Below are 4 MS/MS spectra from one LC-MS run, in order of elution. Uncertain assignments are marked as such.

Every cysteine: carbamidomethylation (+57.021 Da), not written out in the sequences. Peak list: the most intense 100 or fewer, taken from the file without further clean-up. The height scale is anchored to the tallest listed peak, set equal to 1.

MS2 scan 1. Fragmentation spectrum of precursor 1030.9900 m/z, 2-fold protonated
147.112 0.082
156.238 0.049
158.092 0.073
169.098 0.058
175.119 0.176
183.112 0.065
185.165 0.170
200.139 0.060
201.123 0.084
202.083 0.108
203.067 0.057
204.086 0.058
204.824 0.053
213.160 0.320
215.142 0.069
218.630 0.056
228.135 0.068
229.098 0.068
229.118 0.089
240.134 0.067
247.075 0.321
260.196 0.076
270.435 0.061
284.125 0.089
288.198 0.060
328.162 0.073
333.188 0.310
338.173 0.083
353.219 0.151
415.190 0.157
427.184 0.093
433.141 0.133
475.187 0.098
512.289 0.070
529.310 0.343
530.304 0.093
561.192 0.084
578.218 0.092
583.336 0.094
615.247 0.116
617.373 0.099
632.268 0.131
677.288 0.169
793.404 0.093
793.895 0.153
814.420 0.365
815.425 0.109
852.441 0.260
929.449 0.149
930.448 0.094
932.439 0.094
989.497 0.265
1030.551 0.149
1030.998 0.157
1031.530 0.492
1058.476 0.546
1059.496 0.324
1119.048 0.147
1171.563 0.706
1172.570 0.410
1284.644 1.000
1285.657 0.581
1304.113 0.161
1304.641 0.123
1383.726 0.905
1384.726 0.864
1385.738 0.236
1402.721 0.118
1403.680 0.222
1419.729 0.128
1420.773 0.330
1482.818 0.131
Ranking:
* FDSNNVVLIEDNGNPVGTR isolated at M+1, good, 90%
Theoretical neutral mass: 2058.9970 Da; Cleavages seen: 10 of 18; Residues the ladder does not order: F1-N5, N12-N14, P15-V16, G17-T18
Peak labels: 158.09 y1-NH3, 175.12 y1, 185.17 int VL-CO, 202.08 int SN, 203.07 int DS, 213.16 int VL, 328.16 int NNV, 333.19 y3, 512.29 y5-NH3, 529.31 y5, 561.19 b5-NH3, 578.22 b5, 677.29 b6, 814.42 y8, 815.43 y8 13C, 929.45 y9, 930.45 y9 13C, 1058.48 y10, 1171.56 y11, 1172.57 y11 13C, 1284.64 y12, 1285.66 y12 13C, 1383.73 y13, 1384.73 y13 13C, 1385.74 y13 13C2, 1482.82 y14

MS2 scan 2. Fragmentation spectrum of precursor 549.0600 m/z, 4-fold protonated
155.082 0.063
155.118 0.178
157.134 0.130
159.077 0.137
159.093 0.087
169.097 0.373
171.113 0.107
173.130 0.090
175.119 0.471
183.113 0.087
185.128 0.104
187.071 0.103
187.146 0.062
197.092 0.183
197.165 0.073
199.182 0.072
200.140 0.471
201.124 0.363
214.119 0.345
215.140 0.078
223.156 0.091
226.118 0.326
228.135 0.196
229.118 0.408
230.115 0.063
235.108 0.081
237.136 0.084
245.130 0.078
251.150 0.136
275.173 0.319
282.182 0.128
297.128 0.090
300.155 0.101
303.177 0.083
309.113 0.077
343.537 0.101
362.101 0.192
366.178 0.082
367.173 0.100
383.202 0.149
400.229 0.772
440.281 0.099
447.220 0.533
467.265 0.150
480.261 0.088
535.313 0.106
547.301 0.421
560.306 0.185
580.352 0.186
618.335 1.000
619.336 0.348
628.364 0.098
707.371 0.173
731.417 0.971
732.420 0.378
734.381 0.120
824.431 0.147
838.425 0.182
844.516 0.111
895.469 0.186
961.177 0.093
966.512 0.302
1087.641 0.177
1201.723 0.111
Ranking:
* VNLDALTQHLDKILAFPQR isolated at M+1, good, 85%
* VNLDALTQ[+0.9840]HLDKILAFPQR, speculative, 5%
Theoretical neutral mass: 2191.2113 Da; Cleavages seen: 10 of 18; Residues the ladder does not order: V1-N2, D4-L10, D11-K12
Peak labels for the leading candidate: 175.12 y1, 197.09 b2-NH3, 214.12 b2, 300.16 int LDA, 303.18 y2, 366.18 int HLD, 367.17 int TQH, 383.20 y3-NH3, 400.23 y3, 467.27 y16++++, 480.26 int LTQH, 535.31 y9-H2O++, 547.30 y4, 618.34 y5, 619.34 y5 13C, 731.42 y6, 732.42 y6 13C, 838.43 b8-NH3, 844.52 y7, 1087.64 y9

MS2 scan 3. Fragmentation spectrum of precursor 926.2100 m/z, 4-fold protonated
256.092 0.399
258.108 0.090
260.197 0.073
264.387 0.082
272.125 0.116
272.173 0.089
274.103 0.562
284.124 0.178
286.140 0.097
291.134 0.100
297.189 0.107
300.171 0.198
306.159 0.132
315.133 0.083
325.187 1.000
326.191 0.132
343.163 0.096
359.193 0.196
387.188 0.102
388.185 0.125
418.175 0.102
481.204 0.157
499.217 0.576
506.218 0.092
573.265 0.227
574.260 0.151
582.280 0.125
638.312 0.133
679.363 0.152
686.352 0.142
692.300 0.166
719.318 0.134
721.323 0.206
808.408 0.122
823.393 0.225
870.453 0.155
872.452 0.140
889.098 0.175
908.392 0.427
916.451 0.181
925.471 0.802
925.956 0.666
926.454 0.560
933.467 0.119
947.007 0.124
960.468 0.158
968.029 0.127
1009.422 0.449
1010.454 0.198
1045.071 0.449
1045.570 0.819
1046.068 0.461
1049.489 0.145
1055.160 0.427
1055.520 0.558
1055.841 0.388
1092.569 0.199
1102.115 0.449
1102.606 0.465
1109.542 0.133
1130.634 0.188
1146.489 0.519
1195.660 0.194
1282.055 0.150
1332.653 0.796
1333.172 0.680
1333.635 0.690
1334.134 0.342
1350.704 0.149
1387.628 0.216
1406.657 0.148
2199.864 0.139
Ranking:
* PVDLGGQDVRNCSTNPPYLPVTVVNTTM[+15.9949]SLTALR, tentative, 60%
Peak labels: 1045.07 y19++, 1045.57 y19++ 13C, 1046.07 y19++ 13C2, 1333.17 y24++
Likely co-fragmented peptide: VIPNLPSEGQPALVEVHSMEALLQHTSEQEEMR [z=4] - 306.16 y2, 692.30 y5, 1009.42 y8, 1146.49 y9, 1387.63 y11

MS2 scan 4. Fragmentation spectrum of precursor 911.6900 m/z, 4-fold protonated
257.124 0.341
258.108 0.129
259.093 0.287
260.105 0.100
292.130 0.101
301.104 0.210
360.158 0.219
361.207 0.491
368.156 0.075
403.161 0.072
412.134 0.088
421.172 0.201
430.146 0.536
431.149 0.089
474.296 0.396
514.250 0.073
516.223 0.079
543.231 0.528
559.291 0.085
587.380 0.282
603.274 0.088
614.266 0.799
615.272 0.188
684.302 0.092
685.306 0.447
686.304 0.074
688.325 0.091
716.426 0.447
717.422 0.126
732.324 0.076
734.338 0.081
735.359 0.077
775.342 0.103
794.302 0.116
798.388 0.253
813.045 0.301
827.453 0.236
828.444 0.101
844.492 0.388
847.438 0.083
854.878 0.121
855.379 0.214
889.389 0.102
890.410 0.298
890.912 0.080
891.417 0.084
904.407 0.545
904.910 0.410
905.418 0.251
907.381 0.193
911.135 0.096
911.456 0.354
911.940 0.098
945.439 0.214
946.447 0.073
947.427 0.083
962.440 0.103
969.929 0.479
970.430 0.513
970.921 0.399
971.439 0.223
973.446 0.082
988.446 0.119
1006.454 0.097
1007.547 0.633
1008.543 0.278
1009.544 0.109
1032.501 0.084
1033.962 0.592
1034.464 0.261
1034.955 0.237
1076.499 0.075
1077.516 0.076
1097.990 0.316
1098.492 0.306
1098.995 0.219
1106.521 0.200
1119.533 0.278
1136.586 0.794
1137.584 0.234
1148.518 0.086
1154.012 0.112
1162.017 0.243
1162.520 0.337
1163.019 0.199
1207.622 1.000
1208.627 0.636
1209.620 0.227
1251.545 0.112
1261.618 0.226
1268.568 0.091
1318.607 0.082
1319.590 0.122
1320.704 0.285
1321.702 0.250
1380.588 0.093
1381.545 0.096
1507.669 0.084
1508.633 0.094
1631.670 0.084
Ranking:
* MLDAKEQEMTEMRDVMQQQLAEYQELLDVK isolated at M+1, good, 90%
Theoretical neutral mass: 3641.7085 Da; Cleavages seen: 19 of 29; Residues the ladder does not order: M1-D3, A4-K5, Q7-E8, T10-D14, D28-K30
Peak labels: 257.12 int QQ, 258.11 int EQ, 292.13 int YQ, 360.16 b3, 361.21 y3, 403.16 int EYQ-H2O, 421.17 int EYQ, 474.30 y4, 516.22 int MQQQ, 559.29 b5, 587.38 y5, 603.27 b15+++, 688.33 b6, 716.43 y6, 717.42 y6 13C, 732.32 b18+++, 798.39 b7-H2O, 827.45 y7-NH3, 844.49 y7, 854.88 b14++, 855.38 b14++ 13C, 904.41 b15++, 904.91 b15++ 13C, 905.42 b15++ 13C2, 945.44 b8, 946.45 b8 13C, 969.93 b16++, 970.43 b16++ 13C, 1007.55 y8, 1008.54 y8 13C, 1009.54 y8 13C2, 1033.96 b17++, 1034.46 b17++ 13C, 1076.50 b9, 1097.99 b18++, 1098.49 b18++ 13C, 1099.00 b18++ 13C2, 1136.59 y9, 1137.58 y9 13C, 1162.02 b19++, 1162.52 b19++ 13C, 1163.02 b19++ 13C2, 1207.62 y10, 1208.63 y10 13C, 1209.62 y10 13C2, 1318.61 b22++, 1320.70 y11, 1321.70 y11 13C

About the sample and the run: The sample analysed here came from Homo sapiens. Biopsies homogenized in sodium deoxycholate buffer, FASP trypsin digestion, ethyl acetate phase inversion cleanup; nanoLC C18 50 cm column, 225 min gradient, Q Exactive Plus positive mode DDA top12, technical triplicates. Experimental condition: material: colon mucosa biopsy (sigmoid); clinical group: ulcerative colitis (non-inflamed tissue); method: nanoLC C18, Q Exactive Plus, positive DDA, label-free. Cleavage enzyme: trypsin. Precursors were fragmented using HCD.